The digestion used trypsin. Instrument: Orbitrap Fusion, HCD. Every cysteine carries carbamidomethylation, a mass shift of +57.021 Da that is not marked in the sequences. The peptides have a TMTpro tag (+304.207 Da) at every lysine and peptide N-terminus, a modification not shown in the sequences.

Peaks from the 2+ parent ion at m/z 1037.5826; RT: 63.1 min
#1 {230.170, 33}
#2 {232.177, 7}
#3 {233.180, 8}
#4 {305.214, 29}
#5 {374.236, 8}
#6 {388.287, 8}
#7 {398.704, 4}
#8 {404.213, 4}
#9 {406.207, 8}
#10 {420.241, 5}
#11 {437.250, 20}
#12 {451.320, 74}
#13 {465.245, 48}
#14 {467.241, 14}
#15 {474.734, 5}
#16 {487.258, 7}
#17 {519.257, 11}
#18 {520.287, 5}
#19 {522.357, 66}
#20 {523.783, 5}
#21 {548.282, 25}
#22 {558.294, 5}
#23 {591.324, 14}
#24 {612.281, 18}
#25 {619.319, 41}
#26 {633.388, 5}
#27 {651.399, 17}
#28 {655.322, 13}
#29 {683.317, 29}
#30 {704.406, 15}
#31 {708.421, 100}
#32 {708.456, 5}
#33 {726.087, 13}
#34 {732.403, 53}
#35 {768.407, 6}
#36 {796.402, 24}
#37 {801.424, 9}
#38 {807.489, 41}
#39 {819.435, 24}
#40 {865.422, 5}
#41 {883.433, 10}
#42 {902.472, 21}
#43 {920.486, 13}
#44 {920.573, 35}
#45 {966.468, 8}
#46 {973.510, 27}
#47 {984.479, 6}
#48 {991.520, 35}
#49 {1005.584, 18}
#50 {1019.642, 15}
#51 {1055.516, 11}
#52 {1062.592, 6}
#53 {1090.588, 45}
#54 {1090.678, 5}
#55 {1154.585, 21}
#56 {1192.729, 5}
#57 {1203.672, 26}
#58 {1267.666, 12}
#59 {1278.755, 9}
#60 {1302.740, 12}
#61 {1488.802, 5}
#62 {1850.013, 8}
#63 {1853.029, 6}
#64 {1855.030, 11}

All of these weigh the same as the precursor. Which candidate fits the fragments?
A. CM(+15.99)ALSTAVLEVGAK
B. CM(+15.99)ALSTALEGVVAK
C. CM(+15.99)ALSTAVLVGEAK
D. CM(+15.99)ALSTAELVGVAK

C
Matched ions (b and y): 16 for A, 12 for B, 18 for C and 12 for D.

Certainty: 99%
Fragment annotation:
ion	m/z
y4	708.421
y1	451.320
y2	522.357
b4-CH4SO	732.403
b1	465.245
b8-CH4SO	1090.588
y5	807.489
b3-CH4SO	619.319
b7-CH4SO	991.520
y6	920.573
cleaved tag	305.214
b3	683.317
b9-CH4SO	1203.672
b2-CH4SO	548.282
b5-CH4SO	819.435
b4	796.402
b8	1154.585
a1	437.250
b2	612.281
precursor-CH4SO²⁺	1005.584
y3	651.399
y7	1019.642
a3	655.322
b6-CH4SO	920.486
b10-CH4SO	1302.740
b9	1267.666
b7	1055.516
b5	883.433
y10	1278.755
b6-H2O	966.468
b6	984.479
a4	768.407
y8	1090.678
b5-H2O	865.422
b12-CH4SO	1488.802
y3-H2O	633.388